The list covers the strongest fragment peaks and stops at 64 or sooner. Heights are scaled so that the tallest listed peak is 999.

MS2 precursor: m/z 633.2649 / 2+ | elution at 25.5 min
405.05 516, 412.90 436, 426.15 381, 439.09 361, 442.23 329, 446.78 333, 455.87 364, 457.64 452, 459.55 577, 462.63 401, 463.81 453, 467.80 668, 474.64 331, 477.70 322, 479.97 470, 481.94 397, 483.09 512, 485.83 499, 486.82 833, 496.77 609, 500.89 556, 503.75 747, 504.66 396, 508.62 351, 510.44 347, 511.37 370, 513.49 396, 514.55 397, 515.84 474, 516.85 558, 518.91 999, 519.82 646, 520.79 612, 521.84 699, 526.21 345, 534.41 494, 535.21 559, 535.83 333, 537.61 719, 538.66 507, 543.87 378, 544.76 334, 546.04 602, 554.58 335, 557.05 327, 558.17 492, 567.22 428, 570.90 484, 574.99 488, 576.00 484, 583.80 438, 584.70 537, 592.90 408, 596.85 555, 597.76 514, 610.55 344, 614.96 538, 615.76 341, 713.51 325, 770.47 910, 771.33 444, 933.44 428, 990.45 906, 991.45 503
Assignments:
713.51	y7
770.47	y8 +G
933.44	y9 +Y
990.45	y10 +G
771.33	y8 M+1
991.45	y10 M+1
Best hit: SGMGYGSSGYGSR
Confidence in the match: 0.90
Modified residues: none
Formula: C51H76N16O20S
Monoisotopic mass: 1264.5142 Da
Matched intensity: 11%
Backbone bonds with an ion: 4 of 12

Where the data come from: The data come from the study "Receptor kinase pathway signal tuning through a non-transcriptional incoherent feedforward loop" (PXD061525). organism=Arabidopsis thaliana. The sample: treatment: CLE45 peptide; material: seedlings; dose: 20 nM; time: 2 h treatment; extract: anti-GFP immunoprecipitate, MAKR5 gel band 60-100 kDa. Cleaved with trypsin. Data were collected on Orbitrap Fusion. Expect fragment mass errors of up to 0.5 m/z.